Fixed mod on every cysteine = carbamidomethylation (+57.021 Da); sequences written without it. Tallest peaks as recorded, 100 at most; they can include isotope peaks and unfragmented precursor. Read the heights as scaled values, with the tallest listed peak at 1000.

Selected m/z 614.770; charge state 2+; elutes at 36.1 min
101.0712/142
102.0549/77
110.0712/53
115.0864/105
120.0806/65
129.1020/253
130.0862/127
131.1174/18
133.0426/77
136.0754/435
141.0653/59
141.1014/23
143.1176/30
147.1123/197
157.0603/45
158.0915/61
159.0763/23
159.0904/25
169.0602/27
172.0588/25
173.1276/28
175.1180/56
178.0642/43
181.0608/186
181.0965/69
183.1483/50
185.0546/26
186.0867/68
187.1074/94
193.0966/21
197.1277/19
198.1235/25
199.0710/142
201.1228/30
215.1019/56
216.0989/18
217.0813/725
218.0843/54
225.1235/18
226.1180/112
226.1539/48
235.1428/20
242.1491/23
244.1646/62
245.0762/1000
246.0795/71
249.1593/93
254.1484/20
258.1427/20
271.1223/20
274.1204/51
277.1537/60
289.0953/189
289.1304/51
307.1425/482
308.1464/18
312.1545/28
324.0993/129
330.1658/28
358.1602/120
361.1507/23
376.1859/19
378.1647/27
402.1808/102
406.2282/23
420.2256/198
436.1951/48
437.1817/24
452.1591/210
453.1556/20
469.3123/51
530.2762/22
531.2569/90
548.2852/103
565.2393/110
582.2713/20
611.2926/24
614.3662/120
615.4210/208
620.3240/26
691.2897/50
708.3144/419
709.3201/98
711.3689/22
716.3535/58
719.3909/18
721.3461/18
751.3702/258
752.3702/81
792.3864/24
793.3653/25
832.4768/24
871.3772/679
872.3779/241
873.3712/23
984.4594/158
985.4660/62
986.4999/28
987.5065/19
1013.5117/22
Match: DEIYCQICK
Conf.: 99%
Competing matches: none
PTMs: only the fixed ones | Molecular formula: C51H81N13O18S2 | Monoisotopic mass: 1227.5264 Da | Share of listed intensity explained: 70% | Bond coverage: 7 of 8 | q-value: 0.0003 | Protein match: Unconventional myosin-VIIb (Myo7b, Q99MZ6)
Fragment assignments: 101.0712: imm. Q, 102.0549: imm. E, 129.1020: y1-H2O, 130.0862: y1-NH3, 133.0426: imm. C(cam), 136.0754: imm. Y, 147.1123: y1, 217.0813: a2, 218.0843: a2 isotope, 242.1491: internal QI, 245.0762: b2, 246.0795: b2 isotope, 249.1593: internal IY-CO, 274.1204: internal IC, 277.1537: internal IY, 289.0953: internal CQ, 289.1304: y2-H2O, 307.1425: y2, 308.1464: y2 isotope, 324.0993: internal YC, 330.1658: a3, 358.1602: b3, 402.1808: internal CQI, 420.2256: y3, 436.1951: y6²⁺, 437.1817: internal IYC, 452.1591: internal YCQ, 530.2762: y4-H2O, 531.2569: y4-NH3, 548.2852: y4, 565.2393: internal IYCQ, 691.2897: y5-NH3, 708.3144: y5, 709.3201: y5 isotope, 871.3772: y6, 872.3779: y6 isotope, 984.4594: y7, 985.4660: y7 isotope

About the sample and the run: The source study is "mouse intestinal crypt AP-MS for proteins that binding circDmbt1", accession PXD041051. The biological source of the sample is Mus musculus. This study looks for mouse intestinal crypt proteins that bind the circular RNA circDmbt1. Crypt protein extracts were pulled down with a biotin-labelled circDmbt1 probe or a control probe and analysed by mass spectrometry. Proteins were cut into peptides with trypsin. Mass spectrometer: Q Exactive. Fragmentation method: HCD.